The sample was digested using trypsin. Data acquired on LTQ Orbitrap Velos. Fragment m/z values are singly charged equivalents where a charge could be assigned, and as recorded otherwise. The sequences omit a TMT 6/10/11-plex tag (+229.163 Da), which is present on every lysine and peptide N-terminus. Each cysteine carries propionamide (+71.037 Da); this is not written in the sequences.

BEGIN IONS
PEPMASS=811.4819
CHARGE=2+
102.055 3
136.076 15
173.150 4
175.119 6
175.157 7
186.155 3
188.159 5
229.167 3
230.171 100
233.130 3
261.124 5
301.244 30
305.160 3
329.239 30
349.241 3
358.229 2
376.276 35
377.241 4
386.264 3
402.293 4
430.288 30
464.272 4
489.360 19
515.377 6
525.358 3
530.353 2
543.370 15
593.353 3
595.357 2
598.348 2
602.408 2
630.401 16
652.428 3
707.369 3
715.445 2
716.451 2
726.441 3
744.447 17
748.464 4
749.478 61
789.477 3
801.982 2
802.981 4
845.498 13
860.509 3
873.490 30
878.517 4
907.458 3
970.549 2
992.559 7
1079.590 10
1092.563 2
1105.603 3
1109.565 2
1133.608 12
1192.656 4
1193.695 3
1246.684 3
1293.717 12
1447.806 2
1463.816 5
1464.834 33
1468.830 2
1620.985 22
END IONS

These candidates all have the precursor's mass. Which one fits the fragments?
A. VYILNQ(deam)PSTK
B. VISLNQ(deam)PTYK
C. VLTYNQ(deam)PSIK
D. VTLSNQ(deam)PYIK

D. Count of matched b and y ions: 4 for A, 4 for B, 8 for C and 17 for D.

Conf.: high, 99%
Peak assignments: 376.276 y1 +K; 489.360 y2 +I; 652.428 y3 +Y; 749.478 y4 +P; 878.517 y5 +Q(deam); 992.559 y6 +N; 1079.590 y7 +S; 1293.717 y9 +TL; 329.239 b1 +V; 430.288 b2 +T; 543.370 b3 +L; 630.401 b4 +S; 744.447 b5 +N; 873.490 b6 +Q(deam); 970.549 b7 +P; 1133.608 b8 +Y; 1246.684 b9 +I; 525.358 b3-H2O; 726.441 b5-H2O; 301.244 a1; 402.293 a2; 515.377 a3; 602.408 a4; 716.451 a5; 845.498 a6; 1105.603 a8; 802.981 prec-NH3(2+); 233.130 int. PY-CO; 261.124 int. PY; 136.076 immonium Y; 230.171 tag ion